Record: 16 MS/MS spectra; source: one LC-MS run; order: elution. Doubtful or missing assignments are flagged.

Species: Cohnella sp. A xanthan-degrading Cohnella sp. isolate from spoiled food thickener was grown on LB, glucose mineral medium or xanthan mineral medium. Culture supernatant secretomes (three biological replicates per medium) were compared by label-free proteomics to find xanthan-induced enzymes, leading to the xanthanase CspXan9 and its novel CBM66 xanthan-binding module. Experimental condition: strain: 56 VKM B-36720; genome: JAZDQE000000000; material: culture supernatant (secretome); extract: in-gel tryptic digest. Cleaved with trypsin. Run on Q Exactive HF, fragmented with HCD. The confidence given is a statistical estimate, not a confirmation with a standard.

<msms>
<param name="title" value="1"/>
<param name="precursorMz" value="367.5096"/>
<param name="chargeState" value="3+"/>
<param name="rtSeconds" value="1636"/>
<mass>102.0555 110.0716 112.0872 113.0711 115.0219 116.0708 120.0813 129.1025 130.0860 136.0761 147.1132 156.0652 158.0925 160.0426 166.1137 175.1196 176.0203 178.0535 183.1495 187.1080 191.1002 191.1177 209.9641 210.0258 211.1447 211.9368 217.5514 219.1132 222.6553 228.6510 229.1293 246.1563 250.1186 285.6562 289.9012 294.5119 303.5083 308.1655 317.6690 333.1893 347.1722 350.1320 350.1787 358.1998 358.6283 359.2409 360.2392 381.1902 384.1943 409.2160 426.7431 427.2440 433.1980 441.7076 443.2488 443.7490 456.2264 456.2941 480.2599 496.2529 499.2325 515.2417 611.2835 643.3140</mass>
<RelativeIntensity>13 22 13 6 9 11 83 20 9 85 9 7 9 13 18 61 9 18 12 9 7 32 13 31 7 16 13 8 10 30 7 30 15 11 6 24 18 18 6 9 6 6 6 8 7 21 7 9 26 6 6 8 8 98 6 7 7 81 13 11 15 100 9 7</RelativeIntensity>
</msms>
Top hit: no peptide assigned

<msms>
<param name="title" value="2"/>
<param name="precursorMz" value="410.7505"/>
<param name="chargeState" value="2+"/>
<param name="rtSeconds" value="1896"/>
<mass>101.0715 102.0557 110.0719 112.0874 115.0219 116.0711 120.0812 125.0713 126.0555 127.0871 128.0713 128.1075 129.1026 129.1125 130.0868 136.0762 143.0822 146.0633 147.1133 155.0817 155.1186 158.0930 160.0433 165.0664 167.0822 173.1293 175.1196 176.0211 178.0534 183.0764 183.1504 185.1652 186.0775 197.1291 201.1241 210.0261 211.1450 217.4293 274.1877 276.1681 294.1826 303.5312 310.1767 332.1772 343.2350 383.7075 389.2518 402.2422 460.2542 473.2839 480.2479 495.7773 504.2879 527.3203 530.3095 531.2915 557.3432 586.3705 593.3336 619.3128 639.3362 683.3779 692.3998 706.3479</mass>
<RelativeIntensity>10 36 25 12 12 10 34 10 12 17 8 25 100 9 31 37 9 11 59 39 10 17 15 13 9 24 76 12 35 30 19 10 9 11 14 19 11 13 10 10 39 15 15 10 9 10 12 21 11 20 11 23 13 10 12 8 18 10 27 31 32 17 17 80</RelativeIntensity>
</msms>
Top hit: KVIADFK
Assignment confidence: 0.90
Not ruled out: none
Peak annotations: 129.1026 y1-H2O | 147.1133 y1 | 294.1826 y2 | 120.0812 imm F | 130.0868 y1-NH3 | 593.3336 y5 | 402.2422 p-NH3++ | 692.3998 y6 | 211.1450 b2-NH3 | 480.2479 y4 | 527.3203 b5

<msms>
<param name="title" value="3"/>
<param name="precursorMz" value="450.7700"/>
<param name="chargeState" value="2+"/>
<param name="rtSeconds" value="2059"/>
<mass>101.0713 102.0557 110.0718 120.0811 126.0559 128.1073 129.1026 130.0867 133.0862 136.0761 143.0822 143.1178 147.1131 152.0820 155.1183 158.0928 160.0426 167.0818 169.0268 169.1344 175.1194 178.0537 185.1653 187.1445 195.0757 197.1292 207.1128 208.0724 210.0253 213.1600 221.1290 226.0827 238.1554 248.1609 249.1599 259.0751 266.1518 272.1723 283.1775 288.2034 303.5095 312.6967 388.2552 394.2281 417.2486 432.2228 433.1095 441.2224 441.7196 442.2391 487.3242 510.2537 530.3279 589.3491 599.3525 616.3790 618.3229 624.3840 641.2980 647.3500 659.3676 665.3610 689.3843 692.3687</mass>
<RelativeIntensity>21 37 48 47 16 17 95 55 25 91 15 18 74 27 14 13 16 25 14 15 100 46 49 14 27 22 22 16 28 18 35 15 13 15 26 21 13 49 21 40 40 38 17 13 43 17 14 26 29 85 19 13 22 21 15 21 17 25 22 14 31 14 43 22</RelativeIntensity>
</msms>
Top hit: LYHVLGAK
Assignment confidence: 0.85
Not ruled out: none
Peak annotations: 129.1026 y1-H2O | 136.0761 imm Y | 147.1131 y1 | 130.0867 y1-NH3 | 110.0718 imm H | 312.6967 y6++ | 249.1599 a2 | 624.3840 y6 | 487.3242 y5 | 388.2552 y4 | 394.2281 y7++

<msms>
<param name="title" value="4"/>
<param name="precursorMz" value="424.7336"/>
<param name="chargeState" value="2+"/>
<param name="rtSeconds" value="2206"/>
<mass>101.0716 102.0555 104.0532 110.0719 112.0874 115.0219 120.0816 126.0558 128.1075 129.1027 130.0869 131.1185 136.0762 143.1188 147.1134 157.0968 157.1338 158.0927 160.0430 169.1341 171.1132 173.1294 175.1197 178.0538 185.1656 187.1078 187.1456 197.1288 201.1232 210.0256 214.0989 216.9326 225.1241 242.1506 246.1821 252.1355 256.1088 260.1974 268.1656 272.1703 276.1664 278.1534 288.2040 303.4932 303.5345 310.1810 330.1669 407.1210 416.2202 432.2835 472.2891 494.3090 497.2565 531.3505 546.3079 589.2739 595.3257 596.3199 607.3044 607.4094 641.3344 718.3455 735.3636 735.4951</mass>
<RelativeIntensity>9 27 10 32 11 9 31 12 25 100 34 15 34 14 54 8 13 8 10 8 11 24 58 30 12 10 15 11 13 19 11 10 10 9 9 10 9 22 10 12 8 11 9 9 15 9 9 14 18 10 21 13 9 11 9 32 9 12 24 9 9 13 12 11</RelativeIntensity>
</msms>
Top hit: IQSEMLK
Assignment confidence: 0.45
Not ruled out: none
Peak annotations: 129.1027 y1-H2O | 147.1134 y1 | 130.0869 y1-NH3 | 589.2739 b5 | 102.0555 imm E | 607.3044 y5 | 260.1974 y2 | 416.2202 p-NH3++ | 718.3455 y6-NH3 | 735.3636 y6 | 225.1241 b2-NH3 | 104.0532 imm M | 101.0716 imm Q | 242.1506 b2

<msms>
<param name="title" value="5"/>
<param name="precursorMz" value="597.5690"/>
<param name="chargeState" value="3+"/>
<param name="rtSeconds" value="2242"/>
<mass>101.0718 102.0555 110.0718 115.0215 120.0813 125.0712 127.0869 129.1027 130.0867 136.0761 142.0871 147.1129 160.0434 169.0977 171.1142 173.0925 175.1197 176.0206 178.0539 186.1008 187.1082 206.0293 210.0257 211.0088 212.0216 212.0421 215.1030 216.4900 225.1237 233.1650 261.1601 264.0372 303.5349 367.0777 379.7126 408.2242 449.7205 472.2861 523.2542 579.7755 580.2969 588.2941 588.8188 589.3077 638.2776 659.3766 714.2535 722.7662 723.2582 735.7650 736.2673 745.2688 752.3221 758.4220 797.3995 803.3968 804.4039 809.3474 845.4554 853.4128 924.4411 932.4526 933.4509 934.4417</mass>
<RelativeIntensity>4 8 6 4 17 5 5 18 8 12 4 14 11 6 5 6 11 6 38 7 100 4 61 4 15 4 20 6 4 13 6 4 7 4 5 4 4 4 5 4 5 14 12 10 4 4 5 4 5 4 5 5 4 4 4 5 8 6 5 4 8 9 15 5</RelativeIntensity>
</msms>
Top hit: unidentified

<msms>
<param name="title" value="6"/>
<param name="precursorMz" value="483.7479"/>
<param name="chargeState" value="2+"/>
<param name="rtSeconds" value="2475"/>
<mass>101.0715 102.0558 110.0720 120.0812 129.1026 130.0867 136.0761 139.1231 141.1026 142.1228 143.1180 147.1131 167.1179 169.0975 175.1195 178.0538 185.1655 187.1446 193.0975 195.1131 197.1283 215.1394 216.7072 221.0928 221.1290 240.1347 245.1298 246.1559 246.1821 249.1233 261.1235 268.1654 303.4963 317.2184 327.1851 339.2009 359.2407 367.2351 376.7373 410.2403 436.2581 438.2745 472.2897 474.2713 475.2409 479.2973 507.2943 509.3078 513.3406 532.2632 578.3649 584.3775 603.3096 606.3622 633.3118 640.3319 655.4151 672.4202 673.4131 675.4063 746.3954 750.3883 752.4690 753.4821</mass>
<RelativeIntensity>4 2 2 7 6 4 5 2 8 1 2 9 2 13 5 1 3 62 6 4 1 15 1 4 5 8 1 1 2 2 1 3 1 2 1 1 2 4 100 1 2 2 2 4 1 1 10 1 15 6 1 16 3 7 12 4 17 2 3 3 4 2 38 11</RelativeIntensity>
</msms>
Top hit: GYITGGGWR
Assignment confidence: 0.75
Not ruled out: none
Peak annotations: 633.3118 y6 | 532.2632 y5 | 193.0975 a2 | 175.1195 y1 | 136.0761 imm Y | 221.0928 b2 | 746.3954 y7 | 475.2409 y4

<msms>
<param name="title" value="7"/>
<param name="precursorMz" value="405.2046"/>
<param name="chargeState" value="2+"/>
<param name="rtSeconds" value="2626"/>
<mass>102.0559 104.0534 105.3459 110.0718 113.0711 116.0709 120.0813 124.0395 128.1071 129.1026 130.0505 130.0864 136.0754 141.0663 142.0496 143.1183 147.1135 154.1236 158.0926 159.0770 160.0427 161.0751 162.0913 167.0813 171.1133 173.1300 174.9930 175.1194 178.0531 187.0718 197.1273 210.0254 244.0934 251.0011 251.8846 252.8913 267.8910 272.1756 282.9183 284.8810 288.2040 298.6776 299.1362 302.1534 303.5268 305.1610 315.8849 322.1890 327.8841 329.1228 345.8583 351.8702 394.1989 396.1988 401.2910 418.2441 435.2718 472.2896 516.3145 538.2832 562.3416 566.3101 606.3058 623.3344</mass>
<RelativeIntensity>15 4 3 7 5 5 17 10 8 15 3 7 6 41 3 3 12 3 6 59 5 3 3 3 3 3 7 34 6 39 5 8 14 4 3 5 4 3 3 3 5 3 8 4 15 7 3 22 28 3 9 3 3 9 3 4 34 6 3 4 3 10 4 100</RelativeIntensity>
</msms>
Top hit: GEGMLFR
Assignment confidence: 0.85
Not ruled out: none
Peak annotations: 623.3344 y5 | 159.0770 a2 | 187.0718 b2 | 175.1194 y1 | 435.2718 y3 | 322.1890 y2 | 120.0813 imm F | 102.0559 imm E | 244.0934 b3 | 566.3101 y4 | 396.1988 p-H2O++ | 305.1610 y2-NH3 | 158.0926 y1-NH3 | 104.0534 imm M | 418.2441 y3-NH3 | 606.3058 y5-NH3 | 302.1534 GML internal

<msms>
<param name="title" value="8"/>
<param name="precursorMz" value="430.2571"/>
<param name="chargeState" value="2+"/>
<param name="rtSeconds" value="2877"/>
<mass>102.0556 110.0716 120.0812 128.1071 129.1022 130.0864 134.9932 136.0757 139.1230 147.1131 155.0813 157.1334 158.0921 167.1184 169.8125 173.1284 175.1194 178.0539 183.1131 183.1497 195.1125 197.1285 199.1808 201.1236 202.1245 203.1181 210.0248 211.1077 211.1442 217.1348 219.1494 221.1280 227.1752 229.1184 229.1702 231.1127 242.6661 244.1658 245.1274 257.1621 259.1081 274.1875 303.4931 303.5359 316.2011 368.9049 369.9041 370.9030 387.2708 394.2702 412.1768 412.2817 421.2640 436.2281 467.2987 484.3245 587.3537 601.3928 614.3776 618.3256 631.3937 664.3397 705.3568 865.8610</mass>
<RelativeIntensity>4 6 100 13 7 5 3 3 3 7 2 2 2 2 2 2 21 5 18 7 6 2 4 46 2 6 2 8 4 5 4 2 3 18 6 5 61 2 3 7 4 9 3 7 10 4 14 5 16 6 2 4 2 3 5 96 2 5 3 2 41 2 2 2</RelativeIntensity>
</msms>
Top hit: EVFPIVR
Assignment confidence: 0.80
Not ruled out: none
Peak annotations: 120.0812 imm F | 484.3245 y4 | 242.6661 y4++ | 201.1236 a2 | 631.3937 y5 | 175.1194 y1 | 229.1184 b2 | 387.2708 y3 | 316.2011 y5++ | 274.1875 y2 | 211.1077 b2-H2O | 257.1621 y2-NH3 | 183.1497 PI-CO internal | 467.2987 y4-NH3 | 217.1348 FP-CO internal | 102.0556 a1 | 211.1442 PI internal | 245.1274 FP internal | 202.1245 a2 isotope | 158.0921 y1-NH3

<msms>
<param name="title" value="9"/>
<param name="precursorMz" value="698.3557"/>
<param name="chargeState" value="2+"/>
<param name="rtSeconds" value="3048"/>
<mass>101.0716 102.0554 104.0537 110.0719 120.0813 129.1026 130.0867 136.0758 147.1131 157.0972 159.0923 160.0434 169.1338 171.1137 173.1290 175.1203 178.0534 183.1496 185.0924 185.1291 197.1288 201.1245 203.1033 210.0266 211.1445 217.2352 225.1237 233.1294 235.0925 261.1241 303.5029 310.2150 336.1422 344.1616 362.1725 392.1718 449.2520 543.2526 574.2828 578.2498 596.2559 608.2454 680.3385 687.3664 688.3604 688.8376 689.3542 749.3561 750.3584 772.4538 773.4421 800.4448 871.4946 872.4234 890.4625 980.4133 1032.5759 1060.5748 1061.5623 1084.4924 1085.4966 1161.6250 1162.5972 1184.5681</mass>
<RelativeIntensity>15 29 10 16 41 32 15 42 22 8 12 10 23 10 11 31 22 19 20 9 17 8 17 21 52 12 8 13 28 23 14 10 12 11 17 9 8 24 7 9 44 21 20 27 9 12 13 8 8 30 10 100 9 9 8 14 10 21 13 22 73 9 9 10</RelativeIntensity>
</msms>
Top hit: SRQMALLPYTTD
Assignment confidence: 0.80
Not ruled out: none
Peak annotations: 800.4448 b7 | 596.2559 y5 | 136.0758 imm Y | 772.4538 a7 | 235.0925 y2 | 687.3664 b6 | 1060.5748 b9 | 362.1725 PYT internal | 101.0716 imm Q | 689.3542 p-H2O++ | 336.1422 y3 | 344.1616 PYT-H2O internal | 1032.5759 a9 | 104.0537 imm M | 1161.6250 b10 | 578.2498 y5-H2O | 449.2520 b8++ | 574.2828 b5

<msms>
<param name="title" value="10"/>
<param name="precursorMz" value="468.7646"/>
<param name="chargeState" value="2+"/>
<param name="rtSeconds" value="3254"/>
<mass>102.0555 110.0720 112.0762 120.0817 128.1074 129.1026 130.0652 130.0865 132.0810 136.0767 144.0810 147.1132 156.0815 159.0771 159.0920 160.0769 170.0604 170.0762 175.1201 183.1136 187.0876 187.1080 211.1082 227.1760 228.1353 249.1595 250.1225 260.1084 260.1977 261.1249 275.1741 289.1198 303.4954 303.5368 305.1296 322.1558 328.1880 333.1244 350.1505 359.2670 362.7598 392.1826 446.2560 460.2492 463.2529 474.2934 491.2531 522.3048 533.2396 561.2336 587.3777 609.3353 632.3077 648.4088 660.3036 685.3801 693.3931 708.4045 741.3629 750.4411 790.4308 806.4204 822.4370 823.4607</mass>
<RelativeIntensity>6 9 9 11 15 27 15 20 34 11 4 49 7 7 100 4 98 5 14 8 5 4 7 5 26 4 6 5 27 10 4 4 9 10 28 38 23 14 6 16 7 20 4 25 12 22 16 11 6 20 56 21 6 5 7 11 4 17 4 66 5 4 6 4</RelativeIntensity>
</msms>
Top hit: WYIDVIK
Assignment confidence: 0.99
Not ruled out: none
Peak annotations: 159.0920 imm W | 750.4411 y6 | 587.3777 y5 | 147.1132 y1 | 322.1558 a2 | 260.1977 y2 | 129.1026 y1-H2O | 460.2492 p-NH3++ | 328.1880 IDV internal | 474.2934 y4 | 392.1826 YID internal | 130.0865 y1-NH3 | 359.2670 y3 | 491.2531 YIDV internal | 136.0767 imm Y | 350.1505 b2

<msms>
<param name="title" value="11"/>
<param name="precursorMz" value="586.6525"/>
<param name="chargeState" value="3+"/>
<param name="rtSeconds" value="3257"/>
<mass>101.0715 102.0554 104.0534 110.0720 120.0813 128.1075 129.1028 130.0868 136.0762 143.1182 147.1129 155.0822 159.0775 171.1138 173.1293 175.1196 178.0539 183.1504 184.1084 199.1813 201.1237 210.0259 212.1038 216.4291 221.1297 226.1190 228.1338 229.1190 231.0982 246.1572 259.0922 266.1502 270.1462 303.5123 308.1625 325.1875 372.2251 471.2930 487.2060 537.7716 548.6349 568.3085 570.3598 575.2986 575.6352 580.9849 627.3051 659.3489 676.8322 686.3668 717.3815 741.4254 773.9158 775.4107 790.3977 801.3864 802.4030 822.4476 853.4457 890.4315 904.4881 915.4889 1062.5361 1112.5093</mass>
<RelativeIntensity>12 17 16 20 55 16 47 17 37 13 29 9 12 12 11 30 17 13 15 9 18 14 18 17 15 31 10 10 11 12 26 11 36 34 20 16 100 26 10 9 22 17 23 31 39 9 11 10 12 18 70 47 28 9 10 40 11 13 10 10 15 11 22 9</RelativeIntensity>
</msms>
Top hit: no confident match

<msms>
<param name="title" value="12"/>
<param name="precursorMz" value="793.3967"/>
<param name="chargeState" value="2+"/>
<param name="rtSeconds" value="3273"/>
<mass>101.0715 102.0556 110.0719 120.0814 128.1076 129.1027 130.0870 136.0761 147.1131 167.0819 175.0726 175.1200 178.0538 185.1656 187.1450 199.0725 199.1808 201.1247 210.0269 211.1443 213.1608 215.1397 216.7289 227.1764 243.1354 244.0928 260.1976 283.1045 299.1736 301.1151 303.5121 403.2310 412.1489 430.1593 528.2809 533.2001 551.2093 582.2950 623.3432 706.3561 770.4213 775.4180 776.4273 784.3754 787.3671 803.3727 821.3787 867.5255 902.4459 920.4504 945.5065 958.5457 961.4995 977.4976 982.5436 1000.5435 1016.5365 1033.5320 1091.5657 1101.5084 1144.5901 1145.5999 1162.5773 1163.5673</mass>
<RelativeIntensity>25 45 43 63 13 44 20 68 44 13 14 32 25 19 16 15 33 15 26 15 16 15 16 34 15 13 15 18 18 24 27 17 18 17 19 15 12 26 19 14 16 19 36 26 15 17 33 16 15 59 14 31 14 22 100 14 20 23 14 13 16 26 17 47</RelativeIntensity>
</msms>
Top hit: not identified

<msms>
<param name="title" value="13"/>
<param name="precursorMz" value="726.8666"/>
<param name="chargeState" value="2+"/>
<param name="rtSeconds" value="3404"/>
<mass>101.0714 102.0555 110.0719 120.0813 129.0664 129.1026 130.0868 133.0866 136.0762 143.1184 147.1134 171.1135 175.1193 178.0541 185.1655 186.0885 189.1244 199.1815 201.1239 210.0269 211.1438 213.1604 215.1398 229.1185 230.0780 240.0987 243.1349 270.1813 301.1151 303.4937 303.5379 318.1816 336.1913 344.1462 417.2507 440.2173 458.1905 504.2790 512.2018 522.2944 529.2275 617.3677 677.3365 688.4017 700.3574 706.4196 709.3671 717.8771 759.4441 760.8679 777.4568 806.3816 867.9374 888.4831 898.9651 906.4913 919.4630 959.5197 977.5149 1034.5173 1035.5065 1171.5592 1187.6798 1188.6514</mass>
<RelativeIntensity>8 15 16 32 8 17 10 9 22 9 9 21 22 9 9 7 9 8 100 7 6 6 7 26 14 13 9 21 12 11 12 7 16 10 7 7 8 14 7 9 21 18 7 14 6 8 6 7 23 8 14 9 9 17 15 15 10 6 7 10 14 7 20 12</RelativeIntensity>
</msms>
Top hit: unidentified

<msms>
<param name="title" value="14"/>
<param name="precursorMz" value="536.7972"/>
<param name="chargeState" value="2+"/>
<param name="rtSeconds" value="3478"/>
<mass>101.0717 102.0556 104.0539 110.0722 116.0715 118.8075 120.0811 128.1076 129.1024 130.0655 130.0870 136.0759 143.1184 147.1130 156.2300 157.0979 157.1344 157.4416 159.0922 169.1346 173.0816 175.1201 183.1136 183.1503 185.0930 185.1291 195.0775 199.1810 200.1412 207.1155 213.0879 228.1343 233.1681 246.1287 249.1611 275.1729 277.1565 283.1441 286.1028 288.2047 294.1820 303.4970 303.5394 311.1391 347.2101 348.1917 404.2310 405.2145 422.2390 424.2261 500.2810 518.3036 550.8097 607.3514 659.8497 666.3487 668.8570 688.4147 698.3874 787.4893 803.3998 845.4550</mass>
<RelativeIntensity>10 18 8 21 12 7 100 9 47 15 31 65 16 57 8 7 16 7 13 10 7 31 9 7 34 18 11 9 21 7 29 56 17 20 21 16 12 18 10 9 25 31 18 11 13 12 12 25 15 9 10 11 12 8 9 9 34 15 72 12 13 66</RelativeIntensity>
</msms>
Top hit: GGLFYLQFK
Assignment confidence: 0.80
Not ruled out: none
Peak annotations: 120.0811 imm F | 698.3874 y5 | 845.4550 y6 | 136.0759 imm Y | 147.1130 y1 | 228.1343 b3 | 129.1024 y1-H2O | 130.0870 y1-NH3 | 294.1820 y2 | 405.2145 y3-NH3 | 200.1412 a3 | 283.1441 FY-CO internal | 422.2390 y3 | 277.1565 y2-NH3 | 404.2310 y3-H2O | 311.1391 FY internal | 101.0717 imm Q | 424.2261 LFY internal

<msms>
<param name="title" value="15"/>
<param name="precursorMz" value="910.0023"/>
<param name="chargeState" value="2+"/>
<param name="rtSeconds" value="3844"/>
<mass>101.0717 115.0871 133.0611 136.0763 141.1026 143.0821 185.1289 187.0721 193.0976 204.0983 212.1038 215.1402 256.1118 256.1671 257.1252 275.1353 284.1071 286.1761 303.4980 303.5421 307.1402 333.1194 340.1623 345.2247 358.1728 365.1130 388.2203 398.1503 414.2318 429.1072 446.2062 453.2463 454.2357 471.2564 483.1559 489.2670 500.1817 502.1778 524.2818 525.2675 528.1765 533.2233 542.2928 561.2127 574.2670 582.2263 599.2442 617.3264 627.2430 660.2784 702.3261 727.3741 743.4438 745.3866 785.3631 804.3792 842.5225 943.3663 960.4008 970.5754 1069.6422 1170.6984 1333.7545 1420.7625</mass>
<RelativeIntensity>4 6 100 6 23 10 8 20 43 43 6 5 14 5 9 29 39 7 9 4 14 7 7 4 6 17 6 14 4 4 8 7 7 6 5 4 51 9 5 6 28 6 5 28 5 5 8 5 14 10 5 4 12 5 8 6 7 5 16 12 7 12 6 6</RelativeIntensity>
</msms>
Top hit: VDIASYTVQVGDLIGLR
Assignment confidence: 0.90
Not ruled out: none
Peak annotations: 743.4438 y7 | 1170.6984 y11 | 970.5754 y9 | 842.5225 y8 | 1069.6422 y10 | 1420.7625 y13 | 136.0763 imm Y | 1333.7545 y12 | 345.2247 y3 | 101.0717 imm Q

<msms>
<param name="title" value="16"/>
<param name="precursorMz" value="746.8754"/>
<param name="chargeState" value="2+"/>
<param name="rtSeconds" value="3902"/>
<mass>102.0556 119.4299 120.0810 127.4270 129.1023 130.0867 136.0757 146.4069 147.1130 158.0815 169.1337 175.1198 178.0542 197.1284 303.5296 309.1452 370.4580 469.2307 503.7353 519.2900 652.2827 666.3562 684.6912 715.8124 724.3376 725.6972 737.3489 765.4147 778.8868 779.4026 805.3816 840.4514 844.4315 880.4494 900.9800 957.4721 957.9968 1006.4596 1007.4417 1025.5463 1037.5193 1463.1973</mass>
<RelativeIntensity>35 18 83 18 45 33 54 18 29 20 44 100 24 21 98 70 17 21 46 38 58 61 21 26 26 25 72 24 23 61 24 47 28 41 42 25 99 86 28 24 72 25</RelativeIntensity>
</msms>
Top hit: none found